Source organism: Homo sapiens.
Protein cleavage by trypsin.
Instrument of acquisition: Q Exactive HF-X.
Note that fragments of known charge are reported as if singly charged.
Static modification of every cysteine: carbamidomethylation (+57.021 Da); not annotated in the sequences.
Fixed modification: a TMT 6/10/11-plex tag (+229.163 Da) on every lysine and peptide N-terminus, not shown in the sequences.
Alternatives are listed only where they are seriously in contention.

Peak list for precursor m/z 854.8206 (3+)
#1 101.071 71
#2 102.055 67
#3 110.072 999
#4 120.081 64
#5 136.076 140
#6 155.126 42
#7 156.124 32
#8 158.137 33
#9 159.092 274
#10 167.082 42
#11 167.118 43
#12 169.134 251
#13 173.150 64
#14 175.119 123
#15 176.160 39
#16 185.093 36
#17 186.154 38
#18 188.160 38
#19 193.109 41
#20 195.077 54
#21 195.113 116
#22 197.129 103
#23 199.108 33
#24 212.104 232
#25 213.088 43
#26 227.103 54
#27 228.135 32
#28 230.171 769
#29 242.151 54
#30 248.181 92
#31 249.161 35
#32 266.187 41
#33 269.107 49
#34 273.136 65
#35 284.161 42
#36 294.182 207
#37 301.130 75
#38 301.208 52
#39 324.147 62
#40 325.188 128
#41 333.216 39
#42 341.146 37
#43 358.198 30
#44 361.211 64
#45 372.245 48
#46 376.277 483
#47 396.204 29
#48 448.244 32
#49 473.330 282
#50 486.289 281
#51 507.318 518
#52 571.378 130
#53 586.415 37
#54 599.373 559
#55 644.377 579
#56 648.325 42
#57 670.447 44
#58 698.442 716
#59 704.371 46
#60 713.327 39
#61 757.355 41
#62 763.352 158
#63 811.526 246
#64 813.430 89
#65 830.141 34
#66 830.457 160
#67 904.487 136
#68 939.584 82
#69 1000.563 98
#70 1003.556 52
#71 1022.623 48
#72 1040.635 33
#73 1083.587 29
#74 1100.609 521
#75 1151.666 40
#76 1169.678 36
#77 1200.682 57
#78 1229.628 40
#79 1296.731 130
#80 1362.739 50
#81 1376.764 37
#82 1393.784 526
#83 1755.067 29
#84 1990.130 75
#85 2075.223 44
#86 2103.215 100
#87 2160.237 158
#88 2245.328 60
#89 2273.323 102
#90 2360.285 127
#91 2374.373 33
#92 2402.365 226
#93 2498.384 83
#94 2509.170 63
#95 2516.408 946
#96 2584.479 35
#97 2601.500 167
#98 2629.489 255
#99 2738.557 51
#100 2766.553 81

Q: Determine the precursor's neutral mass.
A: Using (m/z − 1.00728) × 3, the mass is 2561.440 Da.

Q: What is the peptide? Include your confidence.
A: AANIVIQTEPPVPVSINSNITR (confident)

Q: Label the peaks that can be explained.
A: y1 175.119 | y6 704.371 | y8 904.487 | y9 1003.556 | y10 1100.609 | y12 1296.731 | y13 1393.784 | b1 301.208 | b2 372.245 | b3 486.289 | b4 599.373 | b5 698.442 | b6 811.526 | b7 939.584 | b8 1040.635 | b9 1169.678 | y10-NH3 1083.587 | y13-NH3 1376.764 | b8-H2O 1022.623 | b9-H2O 1151.666 | a4 571.378 | a5 670.447 | int. PVS 284.161 | int. PPV 294.182 | imm(Q) 101.071 | imm(E) 102.055 | cleaved tag 230.171

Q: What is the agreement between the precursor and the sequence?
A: Error +0.8 ppm vs. calculated m/z 854.8199.

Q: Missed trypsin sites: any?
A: None.

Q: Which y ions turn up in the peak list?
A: y1, y6, y8, y9, y10, y12 and y13.